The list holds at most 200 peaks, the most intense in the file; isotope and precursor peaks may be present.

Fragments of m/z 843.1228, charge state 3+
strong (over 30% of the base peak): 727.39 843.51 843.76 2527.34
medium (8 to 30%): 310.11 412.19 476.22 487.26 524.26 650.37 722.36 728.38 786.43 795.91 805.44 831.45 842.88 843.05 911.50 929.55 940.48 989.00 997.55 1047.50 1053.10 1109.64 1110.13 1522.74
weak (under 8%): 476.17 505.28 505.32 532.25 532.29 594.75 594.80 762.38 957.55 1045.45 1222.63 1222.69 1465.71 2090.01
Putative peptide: DGHILIHPVVGLTKPGDIDHHTR [0.60]
Precursor neutral mass: 2526.347 Da
Ion assignments: 310.11 b3, 524.26 y9^2, 786.43 b7, 1047.50 y9, 1053.10 y19^2, 1109.64 y20^2, 532.29 y4-H2O

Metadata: Experimental condition: organism: Schwanniomyces etchellsii; strain: CECT 11406; material: yeast cells. Digestion was done with trypsin. Spectra from TripleTOF 6600+.